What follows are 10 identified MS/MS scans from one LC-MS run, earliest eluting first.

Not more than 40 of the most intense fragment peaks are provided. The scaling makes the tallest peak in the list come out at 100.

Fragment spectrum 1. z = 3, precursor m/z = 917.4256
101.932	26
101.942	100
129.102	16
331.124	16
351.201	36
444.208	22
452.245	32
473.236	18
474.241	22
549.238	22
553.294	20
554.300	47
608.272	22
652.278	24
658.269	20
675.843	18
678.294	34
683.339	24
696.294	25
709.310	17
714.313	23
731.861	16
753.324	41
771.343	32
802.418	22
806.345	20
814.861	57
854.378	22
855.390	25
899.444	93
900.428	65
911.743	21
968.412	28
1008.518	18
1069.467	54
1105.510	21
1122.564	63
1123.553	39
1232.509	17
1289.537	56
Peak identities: 652.278 [y6], 753.324 [y7 +T], 854.378 [y8 +T], 968.412 [y9 +N], 1069.467 [y10 +T], 1232.509 [y11 +Y], 1289.537 [y12 +G], 709.310 [y13++ +Q], 814.861 [y15++ +PN], 129.102 [b2++ +KK], 1008.518 [b8], 1122.564 [b9 +N], 806.345 [y15-NH3++], 1105.510 [b9-NH3], 911.743 [prec-NH3+++]
Plausible peptides:
#1 KKFEEFAQNPNQGYTNTTDESSSK - 0.90
Calculated mass: 2749.2467 Da; Mass error: +3.0 ppm; Bonds covered: 11 of 23; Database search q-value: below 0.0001; From protein: DUF4834 domain-containing protein (Celly_2725, F0RAH9); Organism: Cellulophaga lytica

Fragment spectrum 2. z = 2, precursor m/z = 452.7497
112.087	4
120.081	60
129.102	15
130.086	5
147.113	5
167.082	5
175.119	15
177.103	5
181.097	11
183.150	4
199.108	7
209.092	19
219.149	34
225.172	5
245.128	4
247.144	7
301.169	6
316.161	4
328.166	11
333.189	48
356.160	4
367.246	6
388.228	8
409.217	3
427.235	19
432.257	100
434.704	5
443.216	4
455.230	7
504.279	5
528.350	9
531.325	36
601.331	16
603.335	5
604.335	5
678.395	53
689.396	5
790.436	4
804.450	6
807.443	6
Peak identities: 175.119 [y1 +R], 333.189 [y3 +SA], 432.257 [y4 +V], 531.325 [y5 +V], 678.395 [y6 +F], 388.228 [y7++ +P], 316.161 [y3-NH3], 209.092 [b2-H2O], 356.160 [b3-H2O], 455.230 [b4-H2O], 199.108 [a2], 219.149 [internal-FV-CO], 245.128 [internal-PF], 247.144 [internal-FV], 601.331 [internal-PFVVSA], 112.087 [immonium R-NH3], 120.081 [immonium F]
Plausible peptides:
#1 EPFVVSAR - 0.99
Calculated mass: 903.4814 Da; Mass error: +3.8 ppm; Bonds covered: 6 of 7; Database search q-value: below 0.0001; From protein: DNA polymerase III subunit gamma/tau (dnaX, F0RIP5); Organism: Cellulophaga lytica

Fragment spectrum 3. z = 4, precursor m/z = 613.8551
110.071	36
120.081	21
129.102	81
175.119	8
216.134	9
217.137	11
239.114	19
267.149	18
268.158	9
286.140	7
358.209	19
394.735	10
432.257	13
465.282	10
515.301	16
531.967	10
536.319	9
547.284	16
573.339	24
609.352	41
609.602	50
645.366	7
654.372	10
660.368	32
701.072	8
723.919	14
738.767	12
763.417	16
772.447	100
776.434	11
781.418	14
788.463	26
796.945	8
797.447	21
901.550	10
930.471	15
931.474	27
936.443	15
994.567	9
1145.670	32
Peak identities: 175.119 [y1 +R], 432.257 [y3 +KE], 547.284 [y4 +D], 660.368 [y5 +L], 788.463 [y6 +K], 394.735 [y6++], 901.550 [y7 +I], 1145.670 [y9 +PF], 573.339 [y9++], 723.919 [y12++ +STL], 772.447 [y13++ +P], 515.301 [y13+++], 994.567 [y18++], 701.072 [y19+++ +I], 738.767 [y20+++ +I], 239.114 [b2 +HT], 465.282 [b4 +II], 536.319 [b5 +A], 781.418 [b8 +TGS], 654.372 [b13++], 776.434 [b15++ +PF], 763.417 [b8-H2O], 645.366 [b13-H2O++], 609.352 [prec-H2O++++], 609.602 [prec-NH3++++], 216.134 [internal-SK], 286.140 [internal-PST], 110.071 [immonium H], 120.081 [immonium F]
Plausible peptides:
#1 HTIIATGSKPSTLPFIKLDKER - 0.99
Calculated mass: 2451.3849 Da; Mass error: +2.6 ppm; Bonds covered: 14 of 21; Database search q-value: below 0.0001; From protein: Dihydrolipoyl dehydrogenase (Celly_3023, F0RCV8); Organism: Cellulophaga lytica

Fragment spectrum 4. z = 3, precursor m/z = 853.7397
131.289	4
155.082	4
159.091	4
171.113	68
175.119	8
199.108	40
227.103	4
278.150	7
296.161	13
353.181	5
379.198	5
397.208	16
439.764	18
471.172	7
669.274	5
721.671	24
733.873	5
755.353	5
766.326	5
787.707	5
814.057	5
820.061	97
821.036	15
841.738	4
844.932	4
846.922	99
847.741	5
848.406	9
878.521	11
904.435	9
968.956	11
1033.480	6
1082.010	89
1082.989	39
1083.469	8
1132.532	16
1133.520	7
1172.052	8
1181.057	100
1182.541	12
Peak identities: 175.119 [y1 +R], 878.521 [y7], 439.764 [y7++], 733.873 [y12++], 846.922 [y14++ +PE], 904.435 [y15++ +D], 968.956 [y16++ +E], 1033.480 [y17++ +E], 1082.010 [y18++ +P], 1132.532 [y19++ +T], 755.353 [y19+++], 1181.057 [y20++ +P], 787.707 [y20+++], 820.061 [y21+++ +P], 199.108 [b2 +TP], 296.161 [b3 +P], 397.208 [b4 +T], 1172.052 [y20-H2O++], 278.150 [b3-H2O], 379.198 [b4-H2O], 171.113 [a2], 847.741 [prec-H2O+++], 227.103 [internal-PE], 471.172 [internal-PEED], 669.274 [internal-PTPEED], 159.091 [immonium W]
Plausible peptides:
#1 TPPTPEEDPEWSAEDVRYSVVR - 0.90
Calculated mass: 2558.1925 Da; Mass error: +1.9 ppm; Bonds covered: 11 of 21; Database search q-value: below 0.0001; From protein: Zinc-dependent metalloprotease (Celly_0681, F0RBB3); Organism: Cellulophaga lytica

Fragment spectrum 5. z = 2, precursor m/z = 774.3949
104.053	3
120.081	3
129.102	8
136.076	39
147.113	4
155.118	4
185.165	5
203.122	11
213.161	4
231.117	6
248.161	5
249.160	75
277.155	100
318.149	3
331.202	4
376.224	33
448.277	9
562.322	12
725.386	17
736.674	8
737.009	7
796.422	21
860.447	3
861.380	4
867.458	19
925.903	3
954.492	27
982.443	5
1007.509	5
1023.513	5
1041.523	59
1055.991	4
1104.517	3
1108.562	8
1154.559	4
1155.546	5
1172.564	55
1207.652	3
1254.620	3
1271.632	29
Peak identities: 147.113 [y1 +K], 248.161 [y2 +T], 448.277 [y4 +SL], 562.322 [y5 +N], 725.386 [y6 +Y], 796.422 [y7 +A], 867.458 [y8 +A], 954.492 [y9 +S], 1041.523 [y10 +S], 1172.564 [y11 +M], 1271.632 [y12 +V], 277.155 [b2 +YL], 376.224 [b3 +V], 129.102 [y1-H2O], 1023.513 [y10-H2O], 1154.559 [y11-H2O], 1155.546 [y11-NH3], 249.160 [a2], 185.165 [internal-LV-CO], 203.122 [internal-VM-CO], 213.161 [internal-LV], 231.117 [internal-VM], 318.149 [internal-VMS], 104.053 [immonium M], 136.076 [immonium Y]
Plausible peptides:
#1 YLVMSSAAYNSLTK - 0.99
Calculated mass: 1546.7701 Da; Mass error: +3.3 ppm; Bonds covered: 11 of 13; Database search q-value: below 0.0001; From protein: Amidinotransferase (Celly_2178, F0RF24); Organism: Cellulophaga lytica

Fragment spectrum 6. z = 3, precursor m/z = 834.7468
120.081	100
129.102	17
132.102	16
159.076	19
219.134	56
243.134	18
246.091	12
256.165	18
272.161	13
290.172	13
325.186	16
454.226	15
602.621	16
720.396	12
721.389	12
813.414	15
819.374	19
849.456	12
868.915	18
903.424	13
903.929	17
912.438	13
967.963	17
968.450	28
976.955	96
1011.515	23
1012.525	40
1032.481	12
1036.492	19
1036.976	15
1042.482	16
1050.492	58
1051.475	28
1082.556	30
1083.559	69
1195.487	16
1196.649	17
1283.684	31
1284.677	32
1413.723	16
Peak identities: 132.102 [y1 +L], 219.134 [y2 +S], 290.172 [y3 +A], 246.091 [b2 +NM], 819.374 [b14++], 868.915 [b15++ +V], 912.438 [b16++ +S], 976.955 [b17++ +E], 1050.492 [b18++ +F], 272.161 [y3-H2O], 903.424 [b16-H2O++], 903.929 [b16-NH3++], 967.963 [b17-H2O++], 968.450 [b17-NH3++], 159.076 [internal-AS], 120.081 [immonium F]
Plausible peptides:
#1 NMEKGDQQTYKLSNVSEFIASL - 0.90
Calculated mass: 2501.2108 Da; Mass error: +3.1 ppm; Bonds covered: 9 of 21; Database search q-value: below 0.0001; From protein: Histidine--tRNA ligase (hisS, F0RHN2); Organism: Cellulophaga lytica

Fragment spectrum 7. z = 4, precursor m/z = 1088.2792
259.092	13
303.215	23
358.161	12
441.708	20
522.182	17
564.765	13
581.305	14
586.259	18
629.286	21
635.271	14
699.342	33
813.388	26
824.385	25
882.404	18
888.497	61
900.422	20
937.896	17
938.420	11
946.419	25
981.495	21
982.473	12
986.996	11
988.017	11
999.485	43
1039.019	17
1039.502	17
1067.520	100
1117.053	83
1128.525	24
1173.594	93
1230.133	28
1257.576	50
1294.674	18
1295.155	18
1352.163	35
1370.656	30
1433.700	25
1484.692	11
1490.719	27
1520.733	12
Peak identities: 303.215 [y2 +RK], 581.305 [y4 +YD], 888.497 [y7 +PPI], 1433.700 [y12], 1520.733 [y13 +S], 981.495 [y17++], 1039.019 [y18++ +D], 1067.520 [y19++ +G], 1117.053 [y20++ +V], 1173.594 [y21++ +I], 1230.133 [y22++ +I], 1294.674 [y23++ +E], 1352.163 [y24++ +D], 1490.719 [y26++ +NY], 586.259 [b5], 699.342 [b6 +L], 813.388 [b7 +N], 900.422 [b8 +S], 999.485 [b9 +V], 1128.525 [b10 +E], 564.765 [b10++], 1257.576 [b11 +E], 629.286 [b11++], 1370.656 [b12 +I], 1484.692 [b13 +N], 824.385 [b14++ +Y], 946.419 [b16++ +DE], 882.404 [b8-H2O], 441.708 [b8-H2O++], 982.473 [b9-NH3], 937.896 [b16-NH3++], 259.092 [internal-EE], 358.161 [internal-VEE], 522.182 [internal-NYDE]
Plausible peptides:
#1 DRENALNSVEEINYDEIIVGDLNDVSTSGNWPPIYDRK - 0.99
Calculated mass: 4349.0724 Da; Mass error: +3.5 ppm; Bonds covered: 22 of 37; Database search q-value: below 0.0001; From protein: Uncharacterized protein (Celly_2575, F0RIP8); Organism: Cellulophaga lytica

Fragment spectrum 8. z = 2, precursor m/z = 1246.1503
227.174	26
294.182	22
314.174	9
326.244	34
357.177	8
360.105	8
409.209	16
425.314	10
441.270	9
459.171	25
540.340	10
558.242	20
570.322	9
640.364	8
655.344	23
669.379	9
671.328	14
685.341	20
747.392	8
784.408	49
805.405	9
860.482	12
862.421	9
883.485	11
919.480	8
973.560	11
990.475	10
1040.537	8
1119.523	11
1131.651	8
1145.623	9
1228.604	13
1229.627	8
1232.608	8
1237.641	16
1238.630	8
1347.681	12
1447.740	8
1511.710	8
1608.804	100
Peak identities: 294.182 [y2 +FK], 409.209 [y3 +D], 655.344 [y5 +FV], 1347.681 [y11], 640.364 [b6], 805.405 [b14++], 862.421 [b15++ +N], 1228.604 [y10-H2O], 1237.641 [prec-NH3++], 357.177 [internal-LDQ]
Plausible peptides:
#1 ALLDQVYNKVTSYNNIFVDFK - 0.90
Calculated mass: 2490.2795 Da; Mass error: +2.6 ppm; Bonds covered: 7 of 20; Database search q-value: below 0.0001; From protein: Outer membrane lipoprotein carrier protein LolA (Celly_3035, F0RDB0); Organism: Cellulophaga lytica

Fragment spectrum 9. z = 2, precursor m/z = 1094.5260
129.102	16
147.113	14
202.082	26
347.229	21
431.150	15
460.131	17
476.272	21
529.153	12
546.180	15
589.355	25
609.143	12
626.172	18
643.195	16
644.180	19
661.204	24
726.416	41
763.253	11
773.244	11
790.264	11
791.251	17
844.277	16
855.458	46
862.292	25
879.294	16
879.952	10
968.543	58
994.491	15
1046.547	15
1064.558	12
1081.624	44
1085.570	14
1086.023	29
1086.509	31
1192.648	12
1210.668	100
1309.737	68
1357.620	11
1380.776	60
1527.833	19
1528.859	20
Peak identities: 147.113 [y1 +K], 347.229 [y3 +TV], 476.272 [y4 +E], 589.355 [y5 +L], 726.416 [y6 +H], 855.458 [y7 +E], 968.543 [y8 +I], 1081.624 [y9 +I], 1210.668 [y10 +E], 1309.737 [y11 +V], 1380.776 [y12 +A], 1527.833 [y13 +F], 202.082 [b2 +SN], 431.150 [b4 +ND], 546.180 [b5 +D], 661.204 [b6 +D], 129.102 [y1-H2O], 1192.648 [y10-H2O], 529.153 [b5-NH3], 643.195 [b6-H2O], 644.180 [b6-NH3], 790.264 [b7-H2O], 791.251 [b7-NH3], 862.292 [b8-NH3], 460.131 [internal-NDDD]
Plausible peptides:
#1 SNNDDDFAVEIIEHLETVK - 0.99
Calculated mass: 2187.0332 Da; Mass error: +2.0 ppm; Bonds covered: 15 of 18; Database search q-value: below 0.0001; From protein: Phenylalanine 4-monooxygenase (Celly_0690, F0RBQ8); Organism: Cellulophaga lytica

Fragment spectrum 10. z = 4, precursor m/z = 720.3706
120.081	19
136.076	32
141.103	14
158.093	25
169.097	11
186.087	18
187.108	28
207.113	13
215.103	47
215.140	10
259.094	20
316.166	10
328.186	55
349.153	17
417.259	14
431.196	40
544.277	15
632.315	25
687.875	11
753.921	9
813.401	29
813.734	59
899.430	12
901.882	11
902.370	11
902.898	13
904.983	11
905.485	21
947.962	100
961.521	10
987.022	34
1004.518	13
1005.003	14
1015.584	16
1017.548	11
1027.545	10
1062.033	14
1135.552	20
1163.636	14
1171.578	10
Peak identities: 417.259 [y4], 1017.548 [y9], 899.430 [y15++], 947.962 [y16++ +P], 632.315 [y16+++], 1004.518 [y17++ +I], 1062.033 [y18++ +D], 1135.552 [y19++ +F], 813.401 [y21+++ +PA], 215.103 [b2 +DV], 328.186 [b3 +L], 158.093 [y1-NH3], 187.108 [a2], 141.103 [internal-PA-CO], 169.097 [internal-PA], 259.094 [internal-EE], 316.166 [internal-PAF], 431.196 [internal-PAFD], 544.277 [internal-PAFDI], 120.081 [immonium F], 813.734 [y21+++ M+1]
Plausible peptides:
#1 DVLLPAFDIPEEFVFEEDKIDGGKR - 0.90
Calculated mass: 2877.4436 Da; Mass error: +3.4 ppm; Bonds covered: 10 of 24; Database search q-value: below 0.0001; From protein: DNA polymerase III subunit alpha (Celly_1702, F0RAX0); Organism: Cellulophaga lytica

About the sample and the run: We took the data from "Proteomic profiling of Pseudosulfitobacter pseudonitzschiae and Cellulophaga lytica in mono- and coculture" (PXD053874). Species listed for the study: Cellulophaga lytica and Pseudosulfitobacter pseudonitzschiae. Experimental condition: material: cells from agar colonies; medium: RMAR agar (1.2% agar). The proteins had been digested by trypsin. Instrument: Orbitrap Exploris 480, HCD.